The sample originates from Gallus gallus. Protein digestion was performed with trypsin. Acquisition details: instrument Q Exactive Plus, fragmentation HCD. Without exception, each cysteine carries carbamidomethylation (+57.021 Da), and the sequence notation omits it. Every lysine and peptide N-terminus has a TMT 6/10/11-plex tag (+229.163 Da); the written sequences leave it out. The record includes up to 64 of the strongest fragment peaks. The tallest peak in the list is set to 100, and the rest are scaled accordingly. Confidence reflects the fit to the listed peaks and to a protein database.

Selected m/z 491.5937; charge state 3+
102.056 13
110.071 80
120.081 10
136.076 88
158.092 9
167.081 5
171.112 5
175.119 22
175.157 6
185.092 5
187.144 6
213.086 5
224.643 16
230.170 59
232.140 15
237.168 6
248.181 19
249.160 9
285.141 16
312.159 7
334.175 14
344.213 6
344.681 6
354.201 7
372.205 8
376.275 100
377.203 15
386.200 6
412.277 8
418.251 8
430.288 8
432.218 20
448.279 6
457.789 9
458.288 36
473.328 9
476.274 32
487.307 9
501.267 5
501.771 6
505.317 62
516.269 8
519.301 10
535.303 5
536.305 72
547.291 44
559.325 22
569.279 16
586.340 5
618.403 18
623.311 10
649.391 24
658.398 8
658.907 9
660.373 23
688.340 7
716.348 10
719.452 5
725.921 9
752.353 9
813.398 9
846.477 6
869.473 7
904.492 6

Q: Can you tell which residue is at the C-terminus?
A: Arginine (R).

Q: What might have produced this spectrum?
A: TSEIPFHAEGR, probability 99%

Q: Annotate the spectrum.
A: 175.119 [y1+], 232.140 [y2+], 432.218 [y4+], 569.279 [y5+], 285.141 [y5++], 716.348 [y6+], 813.398 [y7+], 418.251 [b2+], 547.291 [b3+], 660.373 [b4+], 904.492 [b6+], 158.092 [y1-NH3+], 519.301 [a3+], 102.056 [Imm-E], 110.071 [Imm-H], 120.081 [Imm-F], 230.170 [whole tag]

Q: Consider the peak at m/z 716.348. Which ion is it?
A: The signal at m/z 716.348 is annotated y6+: the last 6 residues (FHAEGR), charge 1+.

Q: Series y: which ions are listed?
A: y1, y2, y4, y5, y6 and y7.

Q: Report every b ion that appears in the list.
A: b2, b3, b4 and b6.

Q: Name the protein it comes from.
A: Uncharacterized protein (RCJMB04_7o22, Q5ZL40), residues 110 to 120 (not unique: other genes encoding it, 1).